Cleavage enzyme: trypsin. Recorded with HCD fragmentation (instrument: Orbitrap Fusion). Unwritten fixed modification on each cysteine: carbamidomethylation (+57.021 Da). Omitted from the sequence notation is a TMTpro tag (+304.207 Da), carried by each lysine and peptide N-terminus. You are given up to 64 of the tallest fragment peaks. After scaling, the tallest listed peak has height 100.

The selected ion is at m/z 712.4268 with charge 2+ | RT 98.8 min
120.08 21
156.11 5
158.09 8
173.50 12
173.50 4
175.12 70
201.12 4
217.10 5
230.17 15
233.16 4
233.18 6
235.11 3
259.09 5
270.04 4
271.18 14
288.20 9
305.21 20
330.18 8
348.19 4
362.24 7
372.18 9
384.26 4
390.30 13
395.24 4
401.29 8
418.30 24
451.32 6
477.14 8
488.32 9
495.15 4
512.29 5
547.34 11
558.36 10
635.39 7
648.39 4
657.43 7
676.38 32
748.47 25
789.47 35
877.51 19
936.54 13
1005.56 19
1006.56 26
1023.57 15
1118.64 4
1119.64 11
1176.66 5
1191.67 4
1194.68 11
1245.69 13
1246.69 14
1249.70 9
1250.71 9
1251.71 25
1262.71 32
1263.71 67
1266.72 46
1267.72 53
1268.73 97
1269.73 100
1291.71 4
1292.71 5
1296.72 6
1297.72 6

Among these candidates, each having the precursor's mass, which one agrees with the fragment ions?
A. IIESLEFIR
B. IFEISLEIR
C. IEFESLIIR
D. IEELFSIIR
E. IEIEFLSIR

Candidate D. A count of matched b and y ions gives 4 for A, 4 for B, 8 for C, 14 for D and 10 for E.

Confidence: secure
Peak assignments: imm F 120.08; y1-NH3 158.09; y1 175.12; y2-NH3 271.18; y2 288.20; whole tag 305.21; internal LFS-H2O 330.18; internal LFS 348.19; internal EEL 372.18; y3-NH3 384.26; a1 390.30; y3 401.29; b1 418.30; y4 488.32; b2 547.34; y5 635.39; a3 648.39; b3 676.38; y6 748.47; b4 789.47; y7 877.51; b5 936.54; b6-H2O 1005.56; y8 1006.56; b6 1023.57; b7-H2O 1118.64